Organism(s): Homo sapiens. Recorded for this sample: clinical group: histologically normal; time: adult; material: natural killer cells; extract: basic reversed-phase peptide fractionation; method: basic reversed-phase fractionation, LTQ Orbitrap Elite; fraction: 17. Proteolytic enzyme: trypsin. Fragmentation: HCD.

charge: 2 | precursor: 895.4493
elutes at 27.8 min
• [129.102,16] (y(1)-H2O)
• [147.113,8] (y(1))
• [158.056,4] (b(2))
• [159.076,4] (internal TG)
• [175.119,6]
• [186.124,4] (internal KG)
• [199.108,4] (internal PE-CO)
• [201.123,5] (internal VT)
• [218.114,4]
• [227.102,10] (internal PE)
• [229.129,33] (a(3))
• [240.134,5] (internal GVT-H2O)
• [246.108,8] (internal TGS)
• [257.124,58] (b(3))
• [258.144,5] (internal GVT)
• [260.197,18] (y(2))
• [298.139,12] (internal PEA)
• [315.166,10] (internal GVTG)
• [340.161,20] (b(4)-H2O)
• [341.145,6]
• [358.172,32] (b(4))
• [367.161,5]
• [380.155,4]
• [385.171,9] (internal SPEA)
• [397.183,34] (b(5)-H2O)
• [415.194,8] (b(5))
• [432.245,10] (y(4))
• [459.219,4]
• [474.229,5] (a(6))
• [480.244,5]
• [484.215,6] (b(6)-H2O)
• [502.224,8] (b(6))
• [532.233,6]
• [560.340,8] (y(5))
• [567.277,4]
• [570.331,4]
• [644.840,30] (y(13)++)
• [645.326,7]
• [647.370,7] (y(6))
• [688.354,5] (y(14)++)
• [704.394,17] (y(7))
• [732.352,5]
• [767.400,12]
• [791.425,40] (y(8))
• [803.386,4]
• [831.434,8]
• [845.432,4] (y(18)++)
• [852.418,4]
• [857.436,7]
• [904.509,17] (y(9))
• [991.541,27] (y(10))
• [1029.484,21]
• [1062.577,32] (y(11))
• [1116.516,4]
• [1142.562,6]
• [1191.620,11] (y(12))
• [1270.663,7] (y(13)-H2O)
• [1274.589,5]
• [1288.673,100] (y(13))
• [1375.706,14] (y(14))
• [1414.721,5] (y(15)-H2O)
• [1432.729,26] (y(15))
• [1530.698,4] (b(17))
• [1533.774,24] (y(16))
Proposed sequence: [Carbamyl]-GGVTGSPEASISGSKGDLK [99%]
Chemical formula: C73H124N22O30